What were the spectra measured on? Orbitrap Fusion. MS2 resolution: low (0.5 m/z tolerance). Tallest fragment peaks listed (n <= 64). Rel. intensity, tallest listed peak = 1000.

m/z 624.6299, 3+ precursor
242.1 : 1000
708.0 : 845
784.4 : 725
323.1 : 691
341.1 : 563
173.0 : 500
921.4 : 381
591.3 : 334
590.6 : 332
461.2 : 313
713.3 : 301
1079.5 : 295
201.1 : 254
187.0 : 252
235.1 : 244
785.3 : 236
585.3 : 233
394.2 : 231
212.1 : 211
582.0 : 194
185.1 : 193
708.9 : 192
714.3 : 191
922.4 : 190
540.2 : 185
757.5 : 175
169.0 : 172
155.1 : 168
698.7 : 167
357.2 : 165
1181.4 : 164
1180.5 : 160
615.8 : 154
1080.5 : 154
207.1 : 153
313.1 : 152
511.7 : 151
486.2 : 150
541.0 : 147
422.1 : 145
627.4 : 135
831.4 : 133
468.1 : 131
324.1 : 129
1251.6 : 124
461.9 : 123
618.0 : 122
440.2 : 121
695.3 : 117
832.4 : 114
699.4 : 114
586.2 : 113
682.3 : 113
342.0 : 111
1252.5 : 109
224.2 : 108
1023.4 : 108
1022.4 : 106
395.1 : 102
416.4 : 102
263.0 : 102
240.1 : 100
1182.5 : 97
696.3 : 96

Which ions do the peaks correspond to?
m/z 242.1: y2
m/z 708.0: y13^2
m/z 784.4: y7
m/z 341.1: b4-H2O
m/z 921.4: y8
m/z 590.6: y11^2
m/z 461.2: y8^2
m/z 713.3: y6
m/z 1079.5: y10
m/z 187.0: b2
m/z 785.3: y7 iso1
m/z 585.3: y5
m/z 582.0: y11-H2O^2 or y17^3
m/z 185.1: y1
m/z 922.4: y8 iso1
m/z 540.2: y10^2
m/z 757.5: y14^2
m/z 169.0: b2-H2O
m/z 357.2: y3
m/z 1180.5: y11
m/z 1080.5: y10 iso1
m/z 511.7: y9^2
m/z 486.2: y4
m/z 468.1: y4-H2O
m/z 1251.6: y12
m/z 440.2: b5-H2O
m/z 695.3: y6-H2O
m/z 586.2: y5 iso1
m/z 1252.5: y12 iso1
m/z 224.2: y2-H2O
m/z 1022.4: y9
m/z 240.1: b3-H2O

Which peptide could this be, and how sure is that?
EGATVYATGTHAQVEDGR(+10)
Confidence in the match: 0.99

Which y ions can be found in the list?
y1, y2, y3, y4, y5, y6, y7, y8, y9, y10, y11, y12, y13 and y14.

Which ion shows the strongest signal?
m/z 242.1, ion y2, the last 2 residues (GR), charge 1+.

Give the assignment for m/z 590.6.
The ion at m/z 590.6 is y11^2, corresponding to the last 11 residues (TGTHAQVEDGR), charge 2+.